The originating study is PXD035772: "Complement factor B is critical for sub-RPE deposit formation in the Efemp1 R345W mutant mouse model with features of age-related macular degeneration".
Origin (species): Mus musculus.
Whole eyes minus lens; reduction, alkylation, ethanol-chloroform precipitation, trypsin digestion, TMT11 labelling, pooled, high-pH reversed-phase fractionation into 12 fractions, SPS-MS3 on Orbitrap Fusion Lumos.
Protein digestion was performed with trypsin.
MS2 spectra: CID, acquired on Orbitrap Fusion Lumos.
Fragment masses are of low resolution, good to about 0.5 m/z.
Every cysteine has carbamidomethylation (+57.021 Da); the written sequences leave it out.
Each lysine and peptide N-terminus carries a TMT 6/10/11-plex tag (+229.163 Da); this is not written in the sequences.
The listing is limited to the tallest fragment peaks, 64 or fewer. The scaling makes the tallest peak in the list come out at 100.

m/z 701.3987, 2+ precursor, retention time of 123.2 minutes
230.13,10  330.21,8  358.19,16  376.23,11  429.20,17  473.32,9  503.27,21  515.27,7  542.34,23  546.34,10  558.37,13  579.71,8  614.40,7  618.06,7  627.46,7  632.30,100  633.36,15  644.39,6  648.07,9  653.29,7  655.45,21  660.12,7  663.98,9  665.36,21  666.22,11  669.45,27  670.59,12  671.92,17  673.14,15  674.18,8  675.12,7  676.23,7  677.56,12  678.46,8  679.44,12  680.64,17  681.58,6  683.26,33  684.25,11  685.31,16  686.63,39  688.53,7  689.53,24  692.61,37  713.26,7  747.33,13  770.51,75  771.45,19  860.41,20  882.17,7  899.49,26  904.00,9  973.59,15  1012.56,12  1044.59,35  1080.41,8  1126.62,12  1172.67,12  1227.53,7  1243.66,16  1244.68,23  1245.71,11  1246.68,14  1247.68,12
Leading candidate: QALIDELNTR (99%)
PTMs: only the fixed ones | Chemical formula: C57[13C]4H105N16[15N]O20 | Calculated monoisotopic mass: 1400.7826 Da | Error: +0.2 ppm | Explained intensity: 48% | Backbone bonds with an ion: 9 of 9 | Source protein: A-kinase anchor protein 9 (Akap9, Q70FJ1) | Taxon: Mus musculus | Neutral mass: 1400.783 Da | Residues the ladder does not order: none
Ions assigned:
y(4)	503.27
y(5)	632.30
y(6)	747.33
y(7)	860.41
y(8)	973.59
y(9)	1044.59
b(1)	358.19
b(2)	429.20
b(3)	542.34
b(4)	655.45
b(5)	770.51
b(6)	899.49
b(7)	1012.56
b(8)	1126.62
b(9)	1227.53
y(5)-H2O	614.40
a(1)	330.21
a(4)	627.46
parent-H2O 2+	692.61
y(5) isotope	633.36
b(5) isotope	771.45